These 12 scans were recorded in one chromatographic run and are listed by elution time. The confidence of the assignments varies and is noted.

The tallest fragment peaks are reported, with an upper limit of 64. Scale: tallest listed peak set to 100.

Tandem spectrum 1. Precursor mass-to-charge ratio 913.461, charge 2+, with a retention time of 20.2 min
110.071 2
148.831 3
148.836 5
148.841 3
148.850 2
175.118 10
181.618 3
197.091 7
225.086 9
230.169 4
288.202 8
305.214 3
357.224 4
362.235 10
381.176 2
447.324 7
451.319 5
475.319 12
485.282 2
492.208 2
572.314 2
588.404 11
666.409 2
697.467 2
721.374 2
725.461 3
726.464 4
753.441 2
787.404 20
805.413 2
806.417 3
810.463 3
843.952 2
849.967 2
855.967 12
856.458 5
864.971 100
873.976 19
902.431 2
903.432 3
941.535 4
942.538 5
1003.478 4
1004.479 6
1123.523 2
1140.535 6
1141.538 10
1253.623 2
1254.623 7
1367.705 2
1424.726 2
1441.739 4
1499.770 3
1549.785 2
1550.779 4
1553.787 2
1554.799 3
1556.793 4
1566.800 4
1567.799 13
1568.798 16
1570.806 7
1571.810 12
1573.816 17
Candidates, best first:
1) (tmtpro)-GILHTDSQSQS(ph)LR 95%
Molecular formula: C67[13C]7H126N21[15N]2O28P; Explained intensity: 27%; Organism: Homo sapiens; Order not fixed by the main ion series: T5-D6, S7-S11
Fragment annotation:
| m/z | ion |
|---|---|
| 110.07 | immonium H |
| 175.12 | y(1) |
| 288.20 | y(2) |
| 305.21 | intact tag |
| 357.22 | y(3)-H3PO4 |
| 362.24 | b(1) |
| 447.32 | a(2) |
| 475.32 | b(2) |
| 485.28 | y(4)-H3PO4 |
| 572.31 | y(5)-H3PO4 |
| 588.40 | b(3) |
| 697.47 | a(4) |
| 725.46 | b(4) |
| 787.40 | y(7)-H3PO4 |
| 902.43 | y(8)-H3PO4 |
| 941.54 | b(6) |
| 942.54 | b(6) isotope |
| 1003.48 | y(9)-H3PO4 |
| 1140.54 | y(10)-H3PO4 |
| 1253.62 | y(11)-H3PO4 |

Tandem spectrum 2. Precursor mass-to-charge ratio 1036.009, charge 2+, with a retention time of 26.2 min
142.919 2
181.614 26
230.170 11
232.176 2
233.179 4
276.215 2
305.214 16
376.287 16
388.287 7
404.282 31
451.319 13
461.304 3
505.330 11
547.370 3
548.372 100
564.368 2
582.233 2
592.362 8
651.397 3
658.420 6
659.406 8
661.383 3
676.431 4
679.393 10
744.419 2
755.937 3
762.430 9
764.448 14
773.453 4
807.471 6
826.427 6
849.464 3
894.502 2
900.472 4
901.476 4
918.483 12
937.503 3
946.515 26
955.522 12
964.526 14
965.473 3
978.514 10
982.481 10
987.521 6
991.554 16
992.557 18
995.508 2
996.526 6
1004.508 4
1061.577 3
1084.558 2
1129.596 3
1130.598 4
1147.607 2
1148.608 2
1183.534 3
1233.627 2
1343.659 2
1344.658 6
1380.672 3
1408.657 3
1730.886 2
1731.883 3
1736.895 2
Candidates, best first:
1) (tmtpro)-VTSSM(ox)SS(ph)PSMQPK(tmtpro) 85%
2) (tmtpro)-VTSSM(ox)S(ph)SPSMQPK(tmtpro) 15%
Molecular formula: C71[13C]14H146N17[15N]4O31PS2; Explained intensity: 57%; Organism: Homo sapiens; Order not fixed by the main ion series: S6-S7
Fragment annotation for the leading candidate:
| m/z | ion |
|---|---|
| 305.21 | intact tag |
| 376.29 | a(1) |
| 404.28 | b(1) |
| 451.32 | y(1) |
| 505.33 | b(2) |
| 548.37 | y(2) |
| 564.37 | a(3) |
| 592.36 | b(3) |
| 651.40 | a(4) |
| 658.42 | y(3)-H2O |
| 659.41 | y(3)-NH3 |
| 661.38 | b(4)-H2O |
| 676.43 | y(3) |
| 679.39 | b(4) |
| 762.43 | b(5)-CH4SO |
| 807.47 | y(4) |
| 826.43 | b(5) |
| 849.46 | b(6)-CH4SO |
| 894.50 | y(5) |
| 982.48 | b(7)-H3PO4 |
| 991.55 | y(6) |
| 992.56 | y(6) isotope |
| 1147.61 | y(8)-H3PO4 |
| 1148.61 | y(8)-H3PO4 isotope |

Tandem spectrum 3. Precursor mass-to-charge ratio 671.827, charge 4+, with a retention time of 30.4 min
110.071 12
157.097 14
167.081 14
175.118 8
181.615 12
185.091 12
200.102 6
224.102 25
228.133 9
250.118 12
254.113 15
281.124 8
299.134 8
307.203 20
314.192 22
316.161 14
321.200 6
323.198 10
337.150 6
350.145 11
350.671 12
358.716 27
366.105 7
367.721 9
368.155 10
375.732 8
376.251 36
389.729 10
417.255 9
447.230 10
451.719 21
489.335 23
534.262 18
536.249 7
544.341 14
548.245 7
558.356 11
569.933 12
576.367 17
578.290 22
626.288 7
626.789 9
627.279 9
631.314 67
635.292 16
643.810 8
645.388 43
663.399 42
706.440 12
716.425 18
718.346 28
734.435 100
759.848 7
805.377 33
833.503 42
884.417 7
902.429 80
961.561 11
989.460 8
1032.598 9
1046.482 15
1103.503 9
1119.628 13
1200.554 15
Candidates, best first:
1) (tmtpro)-ALSSAVQASPTS(ph)PGGSPSSPSSGQR 95%
Molecular formula: C101[13C]7H180N31[15N]2O44P; Explained intensity: 71%; Organism: Homo sapiens; Order not fixed by the main ion series: P10-S12, S22-Q24
Fragment annotation:
| m/z | ion |
|---|---|
| 157.10 | internal-SP-CO |
| 167.08 | internal-SP-H2O |
| 175.12 | y(1) |
| 185.09 | internal-SP |
| 200.10 | internal-QA |
| 228.13 | internal-VQ |
| 299.13 | internal-PGGS |
| 316.16 | y(6)++ |
| 350.67 | y(7)-H2O++ |
| 366.11 | internal-PTS(ph) |
| 376.25 | b(1) |
| 447.23 | y(4) |
| 451.72 | y(9)++ |
| 489.34 | b(2) |
| 534.26 | y(5) |
| 558.36 | b(3)-H2O |
| 576.37 | b(3) |
| 631.31 | y(6) |
| 635.29 | y(14)-H3PO4++ |
| 645.39 | b(4)-H2O |
| 663.40 | b(4) |
| 706.44 | a(5) |
| 716.43 | b(5)-H2O |
| 718.35 | y(7) |
| 734.44 | b(5) |
| 805.38 | y(8) |
| 833.50 | b(6) |
| 884.42 | y(9)-H2O |
| 902.43 | y(9) |
| 961.56 | b(7) |
| 989.46 | y(10) |
| 1032.60 | b(8) |
| 1046.48 | y(11) |
| 1103.50 | y(12) |
| 1119.63 | b(9) |
| 1200.55 | y(13) |

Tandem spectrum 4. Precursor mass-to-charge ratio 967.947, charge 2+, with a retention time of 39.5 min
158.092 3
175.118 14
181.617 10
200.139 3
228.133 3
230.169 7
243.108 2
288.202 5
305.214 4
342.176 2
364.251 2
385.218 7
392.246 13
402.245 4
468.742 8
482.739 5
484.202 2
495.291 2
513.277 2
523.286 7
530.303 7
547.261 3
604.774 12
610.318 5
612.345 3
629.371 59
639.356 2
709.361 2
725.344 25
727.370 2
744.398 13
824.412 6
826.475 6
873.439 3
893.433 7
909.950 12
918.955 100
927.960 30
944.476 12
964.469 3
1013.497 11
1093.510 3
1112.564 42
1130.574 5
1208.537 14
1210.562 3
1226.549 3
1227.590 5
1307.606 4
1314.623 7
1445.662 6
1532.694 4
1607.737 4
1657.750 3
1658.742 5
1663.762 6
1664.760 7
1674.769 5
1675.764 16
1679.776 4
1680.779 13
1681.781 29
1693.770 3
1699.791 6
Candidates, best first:
1) (tmtpro)-SMSDVS(ph)AEDVQNLR 99%
Molecular formula: C69[13C]7H129N20[15N]2O32PS; Explained intensity: 66%; Organism: Homo sapiens; Order not fixed by the main ion series: none
Fragment annotation:
| m/z | ion |
|---|---|
| 158.09 | y(1)-NH3 |
| 175.12 | y(1) |
| 200.14 | internal-VQ-CO |
| 228.13 | internal-VQ |
| 243.11 | internal-QN |
| 288.20 | y(2) |
| 305.21 | intact tag |
| 342.18 | internal-VQN |
| 364.25 | a(1) |
| 385.22 | y(3)-NH3 |
| 392.25 | b(1) |
| 402.25 | y(3) |
| 495.29 | a(2) |
| 513.28 | y(4)-NH3 |
| 523.29 | b(2) |
| 530.30 | y(4) |
| 610.32 | b(3) |
| 612.35 | y(5)-NH3 |
| 629.37 | y(5) |
| 725.34 | b(4) |
| 727.37 | y(6)-NH3 |
| 744.40 | y(6) |
| 824.41 | b(5) |
| 873.44 | y(7) |
| 893.43 | b(6)-H3PO4 |
| 918.96 | precursor-H3PO4++ |
| 944.48 | y(8) |
| 964.47 | b(7)-H3PO4 |
| 1013.50 | y(9)-H3PO4 |
| 1093.51 | b(8)-H3PO4 |
| 1112.56 | y(10)-H3PO4 |
| 1208.54 | b(9)-H3PO4 |
| 1227.59 | y(11)-H3PO4 |
| 1307.61 | b(10)-H3PO4 |
| 1314.62 | y(12)-H3PO4 |
| 1445.66 | y(13)-H3PO4 |

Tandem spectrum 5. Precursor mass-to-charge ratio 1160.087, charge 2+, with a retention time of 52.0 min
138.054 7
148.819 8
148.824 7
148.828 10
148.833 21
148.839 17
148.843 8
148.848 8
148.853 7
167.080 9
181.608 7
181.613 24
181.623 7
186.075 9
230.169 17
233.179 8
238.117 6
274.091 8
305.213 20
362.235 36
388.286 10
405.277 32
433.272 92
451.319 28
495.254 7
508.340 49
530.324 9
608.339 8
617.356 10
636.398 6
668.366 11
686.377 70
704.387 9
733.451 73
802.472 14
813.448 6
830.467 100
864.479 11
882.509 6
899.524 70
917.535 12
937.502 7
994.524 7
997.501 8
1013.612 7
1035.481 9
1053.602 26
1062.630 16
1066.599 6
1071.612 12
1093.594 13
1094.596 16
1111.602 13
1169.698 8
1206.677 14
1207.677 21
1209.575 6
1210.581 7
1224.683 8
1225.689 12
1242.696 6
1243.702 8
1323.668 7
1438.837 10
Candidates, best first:
1) (tmtpro)-GAPSS(ph)PATGVLPS(ph)PQGK(tmtpro) 70%
2) (tmtpro)-GAPSSPAT(ph)GVLPS(ph)PQGK(tmtpro) 25%
Organism: Homo sapiens
Fragment annotation for the leading candidate:
| m/z | ion |
|---|---|
| 305.21 | intact tag |
| 362.24 | b(1) |
| 405.28 | a(2) |
| 433.27 | b(2) |
| 451.32 | y(1) |
| 508.34 | y(2) |
| 530.32 | b(3) |
| 617.36 | b(4) |
| 636.40 | y(3) |
| 686.38 | b(5)-H3PO4 |
| 733.45 | y(4) |
| 802.47 | y(5)-H3PO4 |
| 899.52 | y(6)-H3PO4 |
| 997.50 | y(6) |
| 1035.48 | b(8)-H2O |
| 1111.60 | b(10)-H3PO4 |
| 1209.58 | b(10) |
| 1210.58 | b(10) isotope |
| 1224.68 | b(11)-H3PO4 |
| 1225.69 | b(11)-H3PO4 isotope |

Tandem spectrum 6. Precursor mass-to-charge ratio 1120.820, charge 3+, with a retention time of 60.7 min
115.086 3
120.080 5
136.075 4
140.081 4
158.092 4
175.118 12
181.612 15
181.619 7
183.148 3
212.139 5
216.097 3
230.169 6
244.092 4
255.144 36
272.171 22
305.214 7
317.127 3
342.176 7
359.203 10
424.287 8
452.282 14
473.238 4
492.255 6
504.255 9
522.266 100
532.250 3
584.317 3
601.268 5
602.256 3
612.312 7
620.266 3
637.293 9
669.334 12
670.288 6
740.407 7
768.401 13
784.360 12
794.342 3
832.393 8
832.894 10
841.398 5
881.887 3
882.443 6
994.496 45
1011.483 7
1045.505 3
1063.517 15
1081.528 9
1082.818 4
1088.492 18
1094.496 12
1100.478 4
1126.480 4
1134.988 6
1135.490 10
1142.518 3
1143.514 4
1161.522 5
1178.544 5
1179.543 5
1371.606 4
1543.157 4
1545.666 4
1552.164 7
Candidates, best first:
1) (tmtpro)-FC(cam)GVNETENEDNTNRDS(ph)PIFDYSPR 95%
Molecular formula: C132[13C]7H208N37[15N]2O54PS; Explained intensity: 73%; Organism: Homo sapiens; Order not fixed by the main ion series: T7-D16, P18-I19
Fragment annotation:
| m/z | ion |
|---|---|
| 120.08 | immonium F |
| 136.08 | immonium Y |
| 158.09 | y(1)-NH3 |
| 175.12 | y(1) |
| 216.10 | internal-NT |
| 244.09 | internal-NE |
| 255.14 | y(2)-NH3 |
| 272.17 | y(2) |
| 305.21 | intact tag |
| 317.13 | internal-C(cam)GV |
| 342.18 | y(3)-NH3 |
| 359.20 | y(3) |
| 424.29 | a(1) |
| 452.28 | b(1) |
| 473.24 | internal-PIFD |
| 504.26 | y(4)-H2O |
| 522.27 | y(4) |
| 584.32 | a(2) |
| 612.31 | b(2) |
| 620.27 | y(5)-NH3 |
| 637.29 | y(5) |
| 669.33 | b(3) |
| 740.41 | a(4) |
| 768.40 | b(4) |
| 784.36 | y(6) |
| 832.39 | y(14)-H3PO4++ |
| 832.89 | y(14)-H3PO4++ isotope |
| 882.44 | b(5) |
| 994.50 | y(8) |
| 1011.48 | b(6) |
| 1063.52 | y(9)-H3PO4 |
| 1100.48 | b(16)++ |
| 1134.99 | b(17)-H3PO4++ |
| 1135.49 | b(17)-H3PO4++ isotope |
| 1178.54 | y(10)-H3PO4 |
| 1179.54 | y(10)-H3PO4 isotope |

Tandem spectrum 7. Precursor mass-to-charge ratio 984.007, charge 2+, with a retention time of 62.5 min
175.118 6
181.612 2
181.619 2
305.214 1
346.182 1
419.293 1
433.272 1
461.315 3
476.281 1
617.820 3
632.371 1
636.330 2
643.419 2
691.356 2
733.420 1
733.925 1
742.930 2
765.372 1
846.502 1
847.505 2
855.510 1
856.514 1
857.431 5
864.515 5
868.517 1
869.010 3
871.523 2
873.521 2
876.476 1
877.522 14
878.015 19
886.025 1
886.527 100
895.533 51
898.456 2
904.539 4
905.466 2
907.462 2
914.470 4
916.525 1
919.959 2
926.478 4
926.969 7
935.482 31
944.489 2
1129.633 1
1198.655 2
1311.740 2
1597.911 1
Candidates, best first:
1) (tmtpro)-RLS(ph)NVS(ph)LTGVSTIR 90%
Molecular formula: C71[13C]7H142N22[15N]2O30P2; Explained intensity: 6%; Organism: Homo sapiens; Order not fixed by the main ion series: L2-S6, G9-V10, S11-I13
Fragment annotation:
| m/z | ion |
|---|---|
| 175.12 | y(1) |
| 305.21 | intact tag |
| 461.32 | b(1) |
| 476.28 | y(4) |
| 632.37 | y(6) |
| 643.42 | b(3)-H3PO4 |
| 733.42 | y(7) |
| 846.50 | y(8) |

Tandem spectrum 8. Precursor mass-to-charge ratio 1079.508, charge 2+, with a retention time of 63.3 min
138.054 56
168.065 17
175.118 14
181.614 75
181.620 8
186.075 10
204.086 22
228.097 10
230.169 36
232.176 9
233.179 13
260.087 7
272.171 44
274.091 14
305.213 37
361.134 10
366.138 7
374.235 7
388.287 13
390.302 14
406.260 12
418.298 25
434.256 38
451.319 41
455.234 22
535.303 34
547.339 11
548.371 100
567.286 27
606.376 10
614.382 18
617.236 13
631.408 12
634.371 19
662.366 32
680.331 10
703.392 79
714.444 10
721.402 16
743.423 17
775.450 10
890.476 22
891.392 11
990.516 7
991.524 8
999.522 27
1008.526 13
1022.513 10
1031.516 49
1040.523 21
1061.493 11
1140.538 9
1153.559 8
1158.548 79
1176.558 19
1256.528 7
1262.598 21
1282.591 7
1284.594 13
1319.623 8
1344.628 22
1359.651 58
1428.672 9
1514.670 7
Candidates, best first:
1) (tmtpro)-LEDLDTC(cam)MM(ox)T(ph)PK(tmtpro) 90%
2) (tmtpro)-LEDLDTC(cam)M(ox)MT(ph)PK(tmtpro) 5%
Molecular formula: C75[13C]14H151N16[15N]4O32PS3; Explained intensity: 24%; Organism: Homo sapiens; Order not fixed by the main ion series: C7-M8, M9-T10
Fragment annotation for the leading candidate:
| m/z | ion |
|---|---|
| 305.21 | intact tag |
| 390.30 | a(1) |
| 418.30 | b(1) |
| 451.32 | y(1) |
| 547.34 | b(2) |
| 548.37 | y(2) |
| 631.41 | y(3)-H3PO4 |
| 634.37 | a(3) |
| 662.37 | b(3) |
| 775.45 | b(4) |
| 890.48 | b(5) |
| 991.52 | b(6) |
| 1282.59 | b(8) |

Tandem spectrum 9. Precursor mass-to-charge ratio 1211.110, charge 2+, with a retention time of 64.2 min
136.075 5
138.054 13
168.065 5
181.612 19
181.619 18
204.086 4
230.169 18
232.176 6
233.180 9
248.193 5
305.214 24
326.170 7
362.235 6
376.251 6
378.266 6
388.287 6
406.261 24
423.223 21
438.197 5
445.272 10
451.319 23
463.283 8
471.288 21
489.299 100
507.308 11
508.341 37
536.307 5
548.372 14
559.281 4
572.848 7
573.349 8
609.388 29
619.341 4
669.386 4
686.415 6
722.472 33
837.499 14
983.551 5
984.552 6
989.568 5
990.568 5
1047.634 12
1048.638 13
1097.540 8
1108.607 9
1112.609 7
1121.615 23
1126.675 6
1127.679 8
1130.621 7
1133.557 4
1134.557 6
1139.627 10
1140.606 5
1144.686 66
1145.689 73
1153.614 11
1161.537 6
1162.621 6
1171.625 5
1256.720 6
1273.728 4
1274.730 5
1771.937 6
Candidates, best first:
1) (tmtpro)-TTPT(ph)M(ox)SEEPPLDLTGK(tmtpro) 50%
2) (tmtpro)-TTPTM(ox)S(ph)EEPPLDLTGK(tmtpro) 30%
3) (tmtpro)-TT(ph)PTM(ox)SEEPPLDLTGK(tmtpro) 15%
Organism: Homo sapiens
Fragment annotation for the leading candidate:
| m/z | ion |
|---|---|
| 305.21 | intact tag |
| 326.17 | internal-PLD |
| 378.27 | a(1) |
| 406.26 | b(1) |
| 423.22 | internal-PPLD |
| 451.32 | y(1) |
| 489.30 | b(2)-H2O |
| 507.31 | b(2) |
| 508.34 | y(2) |
| 536.31 | internal-PPLDL |
| 572.85 | y(8)++ |
| 573.35 | y(8)++ isotope |
| 609.39 | y(3) |
| 722.47 | y(4) |
| 837.50 | y(5) |
| 1047.63 | y(7) |
| 1048.64 | y(7) isotope |
| 1126.68 | y(8)-H2O |
| 1127.68 | y(8)-H2O isotope |
| 1144.69 | y(8) |
| 1145.69 | y(8) isotope |
| 1273.73 | y(9) |
| 1274.73 | y(9) isotope |

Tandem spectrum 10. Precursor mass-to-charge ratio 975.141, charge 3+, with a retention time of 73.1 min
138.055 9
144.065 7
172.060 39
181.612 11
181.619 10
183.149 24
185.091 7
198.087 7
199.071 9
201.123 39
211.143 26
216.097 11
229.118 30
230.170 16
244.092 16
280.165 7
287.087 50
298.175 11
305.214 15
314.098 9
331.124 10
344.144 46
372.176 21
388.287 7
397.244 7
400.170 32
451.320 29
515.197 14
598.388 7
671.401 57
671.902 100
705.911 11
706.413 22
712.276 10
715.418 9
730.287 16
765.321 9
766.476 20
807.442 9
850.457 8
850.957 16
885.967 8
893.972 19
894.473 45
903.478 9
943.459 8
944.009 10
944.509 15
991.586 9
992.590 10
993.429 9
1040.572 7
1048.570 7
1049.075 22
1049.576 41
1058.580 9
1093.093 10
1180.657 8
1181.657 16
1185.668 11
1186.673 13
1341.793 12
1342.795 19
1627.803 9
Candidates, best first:
1) (ac)-EDLDQSPLVSSSDS(ph)PPRPQPAFK(tmtpro) 95%
Molecular formula: C118[13C]7H197N30[15N]2O46P; Explained intensity: 45%; Organism: Homo sapiens; Order not fixed by the main ion series: Q5-S6, P7-S14, P15-R17, P18-Q19, P20-A21
Fragment annotation:
| m/z | ion |
|---|---|
| 144.07 | a(1) |
| 172.06 | b(1) |
| 280.17 | internal-SPL-H2O |
| 287.09 | b(2) |
| 298.18 | internal-SPL |
| 305.21 | intact tag |
| 331.12 | internal-DQS |
| 344.14 | internal-DLD |
| 372.18 | a(3) |
| 397.24 | internal-SPLV |
| 400.17 | b(3) |
| 451.32 | y(1) |
| 515.20 | b(4) |
| 598.39 | y(2) |
| 671.40 | y(9)++ |
| 705.91 | y(10)-H3PO4++ |
| 712.28 | b(6)-H2O |
| 730.29 | b(6) |
| 766.48 | y(4) |
| 850.46 | y(13)-H3PO4++ |
| 850.96 | y(13)-H3PO4++ isotope |
| 893.97 | y(14)-H3PO4++ |
| 991.59 | y(6) |
| 992.59 | y(6) isotope |
| 1048.57 | y(17)-H3PO4++ |
| 1341.79 | y(9) |
| 1342.80 | y(9) isotope |

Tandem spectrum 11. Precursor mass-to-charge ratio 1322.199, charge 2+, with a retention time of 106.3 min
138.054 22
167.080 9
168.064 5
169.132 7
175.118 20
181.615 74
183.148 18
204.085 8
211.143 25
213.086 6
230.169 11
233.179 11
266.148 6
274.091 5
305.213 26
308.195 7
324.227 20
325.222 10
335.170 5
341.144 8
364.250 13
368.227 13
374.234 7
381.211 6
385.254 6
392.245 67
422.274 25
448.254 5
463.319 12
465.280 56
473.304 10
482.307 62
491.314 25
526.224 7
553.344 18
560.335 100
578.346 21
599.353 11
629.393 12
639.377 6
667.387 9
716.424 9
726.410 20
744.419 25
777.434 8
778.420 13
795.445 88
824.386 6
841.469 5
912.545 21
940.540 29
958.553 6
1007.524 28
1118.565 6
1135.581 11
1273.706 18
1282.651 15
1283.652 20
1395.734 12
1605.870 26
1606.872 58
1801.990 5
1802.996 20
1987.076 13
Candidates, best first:
1) (tmtpro)-SVSPS(ph)PVPLLFQPDQNAPPIR 80%
2) (tmtpro)-SVS(ph)PSPVPLLFQPDQNAPPIR 20%
Fragment annotation for the leading candidate:
| m/z | ion |
|---|---|
| 175.12 | y(1) |
| 183.15 | internal-PL-CO |
| 211.14 | internal-PL |
| 213.09 | internal-PD |
| 266.15 | internal-APP |
| 305.21 | intact tag |
| 308.20 | internal-PPI |
| 324.23 | internal-PLL |
| 341.14 | internal-QPD |
| 364.25 | a(1) |
| 368.23 | y(3)-NH3 |
| 385.25 | y(3) |
| 392.25 | b(1) |
| 463.32 | a(2) |
| 465.28 | y(4)-NH3 |
| 473.30 | b(2)-H2O |
| 482.31 | y(4) |
| 491.31 | b(2) |
| 526.22 | internal-PDQNA |
| 553.34 | y(5) |
| 560.34 | b(3)-H2O |
| 578.35 | b(3) |
| 599.35 | internal-PLLFQ |
| 667.39 | y(6) |
| 744.42 | b(5)-H3PO4 |
| 778.42 | y(7)-NH3 |
| 795.45 | y(7) |
| 824.39 | b(5)-H2O |
| 841.47 | b(6)-H3PO4 |
| 940.54 | b(7)-H3PO4 |
| 1007.52 | y(9) |
| 1118.57 | y(10)-NH3 |
| 1282.65 | y(11) |
| 1283.65 | y(11) isotope |
| 1395.73 | y(12) |
| 1605.87 | y(14) |
| 1801.99 | y(16) |

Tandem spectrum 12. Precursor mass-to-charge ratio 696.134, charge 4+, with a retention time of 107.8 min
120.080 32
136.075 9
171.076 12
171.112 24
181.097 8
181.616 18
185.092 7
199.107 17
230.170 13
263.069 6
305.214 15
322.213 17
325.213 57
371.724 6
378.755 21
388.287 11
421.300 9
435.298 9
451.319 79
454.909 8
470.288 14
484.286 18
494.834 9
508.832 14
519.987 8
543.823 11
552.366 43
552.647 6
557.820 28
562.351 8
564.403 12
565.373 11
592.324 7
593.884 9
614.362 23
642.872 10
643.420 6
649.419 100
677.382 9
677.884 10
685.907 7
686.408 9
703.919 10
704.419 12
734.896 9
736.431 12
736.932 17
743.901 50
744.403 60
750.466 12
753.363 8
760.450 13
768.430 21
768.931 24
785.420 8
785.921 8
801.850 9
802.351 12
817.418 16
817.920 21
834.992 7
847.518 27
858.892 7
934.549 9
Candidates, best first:
1) (tmtpro)-RLS(ph)LLFLGSDM(ox)ITSPTPTK(tmtpro) 99%
Molecular formula: C109[13C]14H208N25[15N]4O38PS; Explained intensity: 73%; Organism: Homo sapiens; Order not fixed by the main ion series: R1-L5, S9-D10, I12-T13
Fragment annotation:
| m/z | ion |
|---|---|
| 120.08 | immonium F |
| 171.11 | internal-LG |
| 181.10 | internal-PT-H2O |
| 185.09 | internal-SP |
| 199.11 | internal-PT |
| 263.07 | internal-DM(ox) |
| 305.21 | intact tag |
| 322.21 | b(3)-H3PO4++ |
| 325.21 | y(3)++ |
| 378.76 | b(4)-H3PO4++ |
| 435.30 | b(5)-H3PO4++ |
| 451.32 | y(1) |
| 484.29 | b(5)++ |
| 508.83 | b(6)-H3PO4++ |
| 552.37 | y(2) |
| 557.82 | b(6)++ |
| 565.37 | b(7)-H3PO4++ |
| 593.88 | b(8)-H3PO4++ |
| 614.36 | b(7)++ |
| 642.87 | b(8)++ |
| 643.42 | b(3)-H3PO4 |
| 649.42 | y(3) |
| 677.38 | b(9)-H2O++ |
| 677.88 | b(9)-H2O++ isotope |
| 734.90 | b(10)-H2O++ |
| 743.90 | b(10)++ |
| 744.40 | b(10)++ isotope |
| 750.47 | y(4) |
| 768.43 | b(11)-H3PO4++ |
| 768.93 | b(11)-H3PO4++ isotope |
| 817.42 | b(11)++ |
| 817.92 | b(11)++ isotope |
| 847.52 | y(5) |
| 934.55 | y(6) |

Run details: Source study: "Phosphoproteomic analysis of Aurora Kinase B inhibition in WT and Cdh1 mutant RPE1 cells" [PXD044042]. Organism(s): Homo sapiens. Sample conditions: strain: RPE1; material: cells; tmt mix: wild type and Cdh1 mutant, barasertib and untreated. Proteolytic enzyme: trypsin. Instrument = Orbitrap Eclipse; fragmentation = HCD.